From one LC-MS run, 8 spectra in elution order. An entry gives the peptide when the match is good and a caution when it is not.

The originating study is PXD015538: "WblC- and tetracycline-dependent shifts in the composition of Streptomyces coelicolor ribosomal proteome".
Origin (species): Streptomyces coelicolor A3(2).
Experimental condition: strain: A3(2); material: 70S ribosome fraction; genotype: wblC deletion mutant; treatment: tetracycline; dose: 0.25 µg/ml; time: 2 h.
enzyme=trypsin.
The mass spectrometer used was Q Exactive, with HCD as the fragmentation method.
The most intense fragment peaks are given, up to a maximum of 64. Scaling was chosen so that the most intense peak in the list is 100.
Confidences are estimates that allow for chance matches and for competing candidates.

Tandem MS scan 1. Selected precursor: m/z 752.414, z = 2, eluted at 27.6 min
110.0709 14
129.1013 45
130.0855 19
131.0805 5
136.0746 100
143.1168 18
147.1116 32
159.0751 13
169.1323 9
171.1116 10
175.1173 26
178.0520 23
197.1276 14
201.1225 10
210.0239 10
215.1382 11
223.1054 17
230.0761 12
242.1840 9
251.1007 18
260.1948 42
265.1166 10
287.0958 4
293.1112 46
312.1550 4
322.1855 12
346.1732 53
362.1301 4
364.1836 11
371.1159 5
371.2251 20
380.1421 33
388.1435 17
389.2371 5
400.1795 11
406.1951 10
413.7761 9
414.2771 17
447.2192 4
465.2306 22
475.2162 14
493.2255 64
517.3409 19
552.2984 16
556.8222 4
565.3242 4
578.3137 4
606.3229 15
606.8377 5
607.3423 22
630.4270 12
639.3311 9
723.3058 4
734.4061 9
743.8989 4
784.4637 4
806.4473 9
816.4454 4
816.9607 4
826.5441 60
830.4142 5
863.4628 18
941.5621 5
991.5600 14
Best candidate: AVNDIKGGK[Carbamidomethyl]IEFR
Confidence: 30%
Competing matches: AVNDIKGGKIE[Carbamidomethyl]FR 5%
The peaks do not settle the modification site.
Peak labels, assuming the first:
110.0709 14 unassigned
129.1013 45 unassigned
130.0855 19 unassigned
131.0805 5 unassigned
136.0746 100 unassigned
143.1168 18 a2
147.1116 32 unassigned
159.0751 13 unassigned
169.1323 9 unassigned
171.1116 10 b2
175.1173 26 y1
178.0520 23 unassigned
197.1276 14 unassigned
201.1225 10 unassigned
210.0239 10 unassigned
215.1382 11 unassigned
223.1054 17 unassigned
230.0761 12 unassigned
242.1840 9 unassigned
251.1007 18 unassigned
260.1948 42 unassigned
265.1166 10 unassigned
287.0958 4 unassigned
293.1112 46 unassigned
312.1550 4 unassigned
322.1855 12 y2
346.1732 53 unassigned
362.1301 4 unassigned
364.1836 11 unassigned
371.1159 5 unassigned
371.2251 20 unassigned
380.1421 33 unassigned
388.1435 17 unassigned
389.2371 5 unassigned
400.1795 11 b4
406.1951 10 unassigned
413.7761 9 unassigned
414.2771 17 unassigned
447.2192 4 unassigned
465.2306 22 unassigned
475.2162 14 unassigned
493.2255 64 unassigned
517.3409 19 unassigned
552.2984 16 unassigned
556.8222 4 unassigned
565.3242 4 unassigned
578.3137 4 unassigned
606.3229 15 unassigned
606.8377 5 unassigned
607.3423 22 unassigned
630.4270 12 unassigned
639.3311 9 unassigned
723.3058 4 unassigned
734.4061 9 unassigned
743.8989 4 prec-NH3 2+
784.4637 4 unassigned
806.4473 9 y6
816.4454 4 unassigned
816.9607 4 unassigned
826.5441 60 unassigned
830.4142 5 unassigned
863.4628 18 y7
941.5621 5 unassigned
991.5600 14 y8

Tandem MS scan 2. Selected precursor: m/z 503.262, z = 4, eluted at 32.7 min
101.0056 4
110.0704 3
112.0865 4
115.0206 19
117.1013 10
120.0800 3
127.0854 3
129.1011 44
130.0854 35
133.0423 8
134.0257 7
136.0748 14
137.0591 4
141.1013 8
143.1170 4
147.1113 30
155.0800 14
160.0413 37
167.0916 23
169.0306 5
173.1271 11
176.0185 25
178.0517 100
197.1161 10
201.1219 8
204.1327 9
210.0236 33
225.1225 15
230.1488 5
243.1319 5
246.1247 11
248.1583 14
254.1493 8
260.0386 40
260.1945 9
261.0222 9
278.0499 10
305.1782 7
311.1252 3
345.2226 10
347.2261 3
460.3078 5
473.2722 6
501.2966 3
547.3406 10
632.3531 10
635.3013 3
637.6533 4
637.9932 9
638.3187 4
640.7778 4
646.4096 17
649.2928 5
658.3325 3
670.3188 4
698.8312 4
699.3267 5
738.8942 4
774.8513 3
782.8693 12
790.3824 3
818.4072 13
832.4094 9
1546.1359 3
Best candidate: [Carbamidomethyl]-VC[Carbamidomethyl]LREMAHRGELPGVTK
Confidence: 15%
Competing matches: VC[Carbamidomethyl]LREMAH[Carbamidomethyl]RGELPGVTK 15%; VC[Carbamidomethyl]LREM[Carbamidomethyl]AHRGELPGVTK 5%
The peaks do not settle the modification site.
Peak labels, assuming the first:
101.0056 4 unassigned
110.0704 3 immonium H
112.0865 4 immonium R-NH3
115.0206 19 unassigned
117.1013 10 unassigned
120.0800 3 unassigned
127.0854 3 unassigned
129.1011 44 a1
130.0854 35 y1-NH3
133.0423 8 immonium C(cam)
134.0257 7 unassigned
136.0748 14 unassigned
137.0591 4 unassigned
141.1013 8 unassigned
143.1170 4 unassigned
147.1113 30 y1
155.0800 14 unassigned
160.0413 37 unassigned
167.0916 23 unassigned
169.0306 5 unassigned
173.1271 11 unassigned
176.0185 25 unassigned
178.0517 100 unassigned
197.1161 10 unassigned
201.1219 8 unassigned
204.1327 9 unassigned
210.0236 33 unassigned
225.1225 15 unassigned
230.1488 5 y2-H2O
243.1319 5 unassigned
246.1247 11 unassigned
248.1583 14 y2
254.1493 8 unassigned
260.0386 40 unassigned
260.1945 9 unassigned
261.0222 9 unassigned
278.0499 10 unassigned
305.1782 7 unassigned
311.1252 3 unassigned
345.2226 10 unassigned
347.2261 3 y3
460.3078 5 unassigned
473.2722 6 unassigned
501.2966 3 y5
547.3406 10 unassigned
632.3531 10 unassigned
635.3013 3 unassigned
637.6533 4 unassigned
637.9932 9 unassigned
638.3187 4 unassigned
640.7778 4 unassigned
646.4096 17 unassigned
649.2928 5 unassigned
658.3325 3 unassigned
670.3188 4 unassigned
698.8312 4 b11 2+
699.3267 5 b11 2+ M+1
738.8942 4 unassigned
774.8513 3 unassigned
782.8693 12 unassigned
790.3824 3 unassigned
818.4072 13 unassigned
832.4094 9 b14 2+
1546.1359 3 unassigned

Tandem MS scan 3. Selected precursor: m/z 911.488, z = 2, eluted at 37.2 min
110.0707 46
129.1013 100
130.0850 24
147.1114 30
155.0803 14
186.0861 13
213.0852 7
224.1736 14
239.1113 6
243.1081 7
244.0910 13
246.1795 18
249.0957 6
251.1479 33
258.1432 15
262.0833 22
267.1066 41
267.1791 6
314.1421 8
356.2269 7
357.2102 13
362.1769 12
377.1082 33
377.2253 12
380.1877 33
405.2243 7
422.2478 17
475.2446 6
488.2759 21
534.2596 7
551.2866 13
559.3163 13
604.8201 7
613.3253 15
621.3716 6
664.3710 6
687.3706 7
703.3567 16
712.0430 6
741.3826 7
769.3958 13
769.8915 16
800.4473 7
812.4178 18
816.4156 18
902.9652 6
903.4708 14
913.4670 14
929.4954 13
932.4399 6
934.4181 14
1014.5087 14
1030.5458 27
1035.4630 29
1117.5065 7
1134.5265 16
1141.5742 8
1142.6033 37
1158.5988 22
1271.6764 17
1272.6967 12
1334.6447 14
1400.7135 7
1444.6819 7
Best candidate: [Carbamyl]-KIHEIQTIEQANQVK
Confidence: 80%
Competing matches: K[Carbamyl]IHEIQTIEQANQVK 5%
The peaks do not settle the modification site.
Peak labels, assuming the first:
110.0707 46 immonium H
129.1013 100 y1-H2O
130.0850 24 y1-NH3
147.1114 30 y1
155.0803 14 unassigned
186.0861 13 unassigned
213.0852 7 unassigned
224.1736 14 unassigned
239.1113 6 unassigned
243.1081 7 unassigned
244.0910 13 unassigned
246.1795 18 y2
249.0957 6 unassigned
251.1479 33 unassigned
258.1432 15 unassigned
262.0833 22 unassigned
267.1066 41 unassigned
267.1791 6 b2-H2O
314.1421 8 internal-QAN
356.2269 7 y3-H2O
357.2102 13 y3-NH3
362.1769 12 internal-IHE-H2O
377.1082 33 unassigned
377.2253 12 unassigned
380.1877 33 internal-IHE
405.2243 7 b3-NH3
422.2478 17 b3
475.2446 6 unassigned
488.2759 21 y4
534.2596 7 b4-NH3
551.2866 13 b4
559.3163 13 y5
604.8201 7 unassigned
613.3253 15 unassigned
621.3716 6 unassigned
664.3710 6 b5
687.3706 7 y6
703.3567 16 unassigned
712.0430 6 unassigned
741.3826 7 unassigned
769.3958 13 y13 2+
769.8915 16 y13 2+ M+1
800.4473 7 unassigned
812.4178 18 unassigned
816.4156 18 y7
902.9652 6 prec-NH3 2+
903.4708 14 unassigned
913.4670 14 unassigned
929.4954 13 y8
932.4399 6 unassigned
934.4181 14 unassigned
1014.5087 14 unassigned
1030.5458 27 y9
1035.4630 29 unassigned
1117.5065 7 unassigned
1134.5265 16 unassigned
1141.5742 8 y10-NH3
1142.6033 37 unassigned
1158.5988 22 y10
1271.6764 17 y11
1272.6967 12 unassigned
1334.6447 14 unassigned
1400.7135 7 y12
1444.6819 7 unassigned

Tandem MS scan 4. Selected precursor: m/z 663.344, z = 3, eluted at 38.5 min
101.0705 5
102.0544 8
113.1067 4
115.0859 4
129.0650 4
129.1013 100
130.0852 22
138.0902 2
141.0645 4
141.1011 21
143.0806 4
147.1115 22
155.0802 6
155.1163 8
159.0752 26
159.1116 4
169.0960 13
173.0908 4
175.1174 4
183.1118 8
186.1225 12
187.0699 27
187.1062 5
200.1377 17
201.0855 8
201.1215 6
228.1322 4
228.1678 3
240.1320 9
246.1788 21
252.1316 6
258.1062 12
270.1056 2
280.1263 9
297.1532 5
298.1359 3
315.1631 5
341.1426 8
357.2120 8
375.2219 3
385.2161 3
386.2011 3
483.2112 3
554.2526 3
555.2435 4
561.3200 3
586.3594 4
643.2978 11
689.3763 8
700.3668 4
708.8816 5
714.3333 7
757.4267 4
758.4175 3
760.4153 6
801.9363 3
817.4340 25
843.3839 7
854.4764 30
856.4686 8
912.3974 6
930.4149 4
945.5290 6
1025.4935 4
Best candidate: DAAEK[Carbamidomethyl]AAESLKGAGASVEVK
Confidence: 60%
Competing matches: DAAE[Carbamidomethyl]KAAESLKGAGASVEVK 10%
The peaks do not settle the modification site.
Peak labels, assuming the first:
101.0705 5 unassigned
102.0544 8 immonium E
113.1067 4 unassigned
115.0859 4 unassigned
129.0650 4 unassigned
129.1013 100 y1-H2O
130.0852 22 y1-NH3
138.0902 2 unassigned
141.0645 4 unassigned
141.1011 21 unassigned
143.0806 4 unassigned
147.1115 22 y1
155.0802 6 unassigned
155.1163 8 unassigned
159.0752 26 a2
159.1116 4 unassigned
169.0960 13 unassigned
173.0908 4 unassigned
175.1174 4 unassigned
183.1118 8 unassigned
186.1225 12 unassigned
187.0699 27 b2
187.1062 5 unassigned
200.1377 17 unassigned
201.0855 8 unassigned
201.1215 6 unassigned
228.1322 4 unassigned
228.1678 3 y2-H2O
240.1320 9 unassigned
246.1788 21 y2
252.1316 6 unassigned
258.1062 12 b3
270.1056 2 unassigned
280.1263 9 unassigned
297.1532 5 unassigned
298.1359 3 unassigned
315.1631 5 internal-GASV
341.1426 8 unassigned
357.2120 8 y3-H2O
375.2219 3 y3
385.2161 3 unassigned
386.2011 3 internal-AEK[Carbamidomethyl]
483.2112 3 unassigned
554.2526 3 b5-H2O
555.2435 4 unassigned
561.3200 3 y5
586.3594 4 unassigned
643.2978 11 b6
689.3763 8 y7
700.3668 4 y15-NH3 2+
708.8816 5 y15 2+
714.3333 7 b7
757.4267 4 unassigned
758.4175 3 unassigned
760.4153 6 y8
801.9363 3 unassigned
817.4340 25 y9
843.3839 7 b8
854.4764 30 unassigned
856.4686 8 unassigned
912.3974 6 b9-H2O
930.4149 4 b9
945.5290 6 y10
1025.4935 4 unassigned

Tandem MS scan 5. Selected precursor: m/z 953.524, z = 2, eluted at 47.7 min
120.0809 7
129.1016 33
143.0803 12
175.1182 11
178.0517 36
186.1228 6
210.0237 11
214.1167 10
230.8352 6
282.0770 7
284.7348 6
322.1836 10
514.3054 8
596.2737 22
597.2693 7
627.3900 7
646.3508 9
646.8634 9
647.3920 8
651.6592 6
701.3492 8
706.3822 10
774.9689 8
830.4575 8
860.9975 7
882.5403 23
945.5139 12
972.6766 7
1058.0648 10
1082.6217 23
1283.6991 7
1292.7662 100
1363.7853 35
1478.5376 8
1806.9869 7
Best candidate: ANGN[Deamidated]GKAPLAEAALLGGKPR
Confidence: 70%
Competing matches: AN[Deamidated]GNGKAPLAEAALLGGKPR 20%
Peak labels, assuming the first:
120.0809 7 unassigned
129.1016 33 unassigned
143.0803 12 internal-AA
175.1182 11 y1
178.0517 36 unassigned
186.1228 6 internal-GK
210.0237 11 unassigned
214.1167 10 unassigned
230.8352 6 unassigned
282.0770 7 unassigned
284.7348 6 unassigned
322.1836 10 unassigned
514.3054 8 y5
596.2737 22 b7-H2O
597.2693 7 b7-NH3
627.3900 7 y6
646.3508 9 unassigned
646.8634 9 unassigned
647.3920 8 unassigned
651.6592 6 unassigned
701.3492 8 unassigned
706.3822 10 unassigned
774.9689 8 y16 2+
830.4575 8 unassigned
860.9975 7 y18 2+
882.5403 23 y9
945.5139 12 unassigned
972.6766 7 unassigned
1058.0648 10 unassigned
1082.6217 23 y11
1283.6991 7 unassigned
1292.7662 100 y13
1363.7853 35 y14
1478.5376 8 unassigned
1806.9869 7 unassigned

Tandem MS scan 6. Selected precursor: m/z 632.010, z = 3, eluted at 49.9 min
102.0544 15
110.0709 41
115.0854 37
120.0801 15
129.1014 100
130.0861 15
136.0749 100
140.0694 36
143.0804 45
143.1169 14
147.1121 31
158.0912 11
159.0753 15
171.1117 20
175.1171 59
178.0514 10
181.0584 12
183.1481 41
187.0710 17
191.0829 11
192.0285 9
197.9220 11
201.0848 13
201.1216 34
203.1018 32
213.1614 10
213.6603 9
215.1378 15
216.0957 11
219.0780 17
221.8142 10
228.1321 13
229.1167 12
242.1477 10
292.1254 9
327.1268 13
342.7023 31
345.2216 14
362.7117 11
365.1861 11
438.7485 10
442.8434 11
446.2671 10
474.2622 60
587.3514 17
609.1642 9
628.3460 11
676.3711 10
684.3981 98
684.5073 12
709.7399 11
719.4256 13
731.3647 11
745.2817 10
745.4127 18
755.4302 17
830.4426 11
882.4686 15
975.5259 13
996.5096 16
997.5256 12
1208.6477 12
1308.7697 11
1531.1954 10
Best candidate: AAVESGAVVLNHAEVTGLR via the M+1 peak
Confidence: 90%
Elemental formula: C81H137N25O27; Backbone bonds with an ion: 8 of 18; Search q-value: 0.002; Residues the ladder does not order: E4-L10, A13-V15, G17-L18
Peak labels:
102.0544 15 immonium E
110.0709 41 immonium H
115.0854 37 a2
120.0801 15 unassigned
129.1014 100 unassigned
130.0861 15 unassigned
136.0749 100 unassigned
140.0694 36 unassigned
143.0804 45 b2
143.1169 14 unassigned
147.1121 31 unassigned
158.0912 11 y1-NH3
159.0753 15 unassigned
171.1117 20 unassigned
175.1171 59 y1
178.0514 10 unassigned
181.0584 12 unassigned
183.1481 41 unassigned
187.0710 17 unassigned
191.0829 11 unassigned
192.0285 9 unassigned
197.9220 11 unassigned
201.0848 13 unassigned
201.1216 34 unassigned
203.1018 32 unassigned
213.1614 10 unassigned
213.6603 9 unassigned
215.1378 15 unassigned
216.0957 11 internal-SGA
219.0780 17 unassigned
221.8142 10 unassigned
228.1321 13 internal-GAV
229.1167 12 unassigned
242.1477 10 b3
292.1254 9 unassigned
327.1268 13 unassigned
342.7023 31 unassigned
345.2216 14 y3
362.7117 11 unassigned
365.1861 11 unassigned
438.7485 10 unassigned
442.8434 11 unassigned
446.2671 10 y4
474.2622 60 unassigned
587.3514 17 unassigned
609.1642 9 unassigned
628.3460 11 unassigned
676.3711 10 unassigned
684.3981 98 unassigned
684.5073 12 unassigned
709.7399 11 unassigned
719.4256 13 unassigned
731.3647 11 unassigned
745.2817 10 unassigned
745.4127 18 y7
755.4302 17 unassigned
830.4426 11 unassigned
882.4686 15 y8
975.5259 13 unassigned
996.5096 16 y9
997.5256 12 unassigned
1208.6477 12 unassigned
1308.7697 11 unassigned
1531.1954 10 unassigned

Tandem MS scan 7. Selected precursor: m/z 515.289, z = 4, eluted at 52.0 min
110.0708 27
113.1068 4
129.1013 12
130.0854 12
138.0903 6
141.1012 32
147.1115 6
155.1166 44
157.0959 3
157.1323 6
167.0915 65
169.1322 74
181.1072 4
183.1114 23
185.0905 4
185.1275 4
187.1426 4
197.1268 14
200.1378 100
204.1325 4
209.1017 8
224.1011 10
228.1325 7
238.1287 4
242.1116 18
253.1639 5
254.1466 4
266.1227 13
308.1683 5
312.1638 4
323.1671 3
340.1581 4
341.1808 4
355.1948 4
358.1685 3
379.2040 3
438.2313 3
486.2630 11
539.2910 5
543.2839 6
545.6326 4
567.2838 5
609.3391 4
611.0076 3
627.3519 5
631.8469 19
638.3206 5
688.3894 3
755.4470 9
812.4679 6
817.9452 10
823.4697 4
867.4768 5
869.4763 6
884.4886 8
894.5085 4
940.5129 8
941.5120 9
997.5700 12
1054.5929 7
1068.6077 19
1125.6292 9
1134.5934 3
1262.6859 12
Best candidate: NIPVGTTIH[Carbamidomethyl]AIELRPGGGAK
Confidence: 65%
Peak labels:
110.0708 27 immonium H
113.1068 4 unassigned
129.1013 12 y1-H2O
130.0854 12 y1-NH3
138.0903 6 y3 2+
141.1012 32 unassigned
147.1115 6 y1
155.1166 44 unassigned
157.0959 3 unassigned
157.1323 6 unassigned
167.0915 65 unassigned
169.1322 74 unassigned
181.1072 4 unassigned
183.1114 23 unassigned
185.0905 4 unassigned
185.1275 4 unassigned
187.1426 4 unassigned
197.1268 14 unassigned
200.1378 100 a2
204.1325 4 unassigned
209.1017 8 unassigned
224.1011 10 unassigned
228.1325 7 b2
238.1287 4 unassigned
242.1116 18 unassigned
253.1639 5 unassigned
254.1466 4 internal-PVG
266.1227 13 unassigned
308.1683 5 unassigned
312.1638 4 unassigned
323.1671 3 unassigned
340.1581 4 internal-PGGGA
341.1808 4 unassigned
355.1948 4 internal-PVGT
358.1685 3 unassigned
379.2040 3 internal-IH[Carbamidomethyl]A
438.2313 3 unassigned
486.2630 11 y6
539.2910 5 unassigned
543.2839 6 unassigned
545.6326 4 y16 3+
567.2838 5 unassigned
609.3391 4 unassigned
611.0076 3 y18 3+
627.3519 5 unassigned
631.8469 19 y12 2+
638.3206 5 unassigned
688.3894 3 y13 2+
755.4470 9 y8
812.4679 6 unassigned
817.9452 10 y16 2+
823.4697 4 unassigned
867.4768 5 y17 2+
869.4763 6 unassigned
884.4886 8 y9
894.5085 4 unassigned
940.5129 8 unassigned
941.5120 9 unassigned
997.5700 12 y10
1054.5929 7 unassigned
1068.6077 19 y11
1125.6292 9 unassigned
1134.5934 3 unassigned
1262.6859 12 y12

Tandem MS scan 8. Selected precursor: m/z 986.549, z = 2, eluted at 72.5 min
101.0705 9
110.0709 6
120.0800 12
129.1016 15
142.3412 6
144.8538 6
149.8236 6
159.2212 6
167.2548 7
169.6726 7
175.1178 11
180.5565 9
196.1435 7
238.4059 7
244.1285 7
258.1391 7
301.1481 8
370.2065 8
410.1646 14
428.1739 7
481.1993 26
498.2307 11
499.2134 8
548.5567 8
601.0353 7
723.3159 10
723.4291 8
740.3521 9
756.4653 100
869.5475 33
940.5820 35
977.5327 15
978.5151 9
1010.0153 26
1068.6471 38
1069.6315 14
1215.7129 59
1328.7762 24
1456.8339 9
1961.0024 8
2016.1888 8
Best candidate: QSQTAQLFQALPSK[Carbamidomethyl]LVR
Confidence: 35%
Peak labels:
101.0705 9 a1
110.0709 6 unassigned
120.0800 12 immonium F
129.1016 15 unassigned
142.3412 6 unassigned
144.8538 6 unassigned
149.8236 6 unassigned
159.2212 6 unassigned
167.2548 7 unassigned
169.6726 7 unassigned
175.1178 11 y1
180.5565 9 unassigned
196.1435 7 unassigned
238.4059 7 unassigned
244.1285 7 unassigned
258.1391 7 unassigned
301.1481 8 internal-QTA
370.2065 8 internal-PSK[Carbamidomethyl]
410.1646 14 unassigned
428.1739 7 b4-NH3
481.1993 26 unassigned
498.2307 11 b5-H2O
499.2134 8 b5-NH3
548.5567 8 unassigned
601.0353 7 unassigned
723.3159 10 unassigned
723.4291 8 unassigned
740.3521 9 b7-NH3
756.4653 100 y6
869.5475 33 y7
940.5820 35 y8
977.5327 15 prec-H2O 2+
978.5151 9 unassigned
1010.0153 26 unassigned
1068.6471 38 y9
1069.6315 14 unassigned
1215.7129 59 y10
1328.7762 24 y11
1456.8339 9 y12
1961.0024 8 unassigned
2016.1888 8 unassigned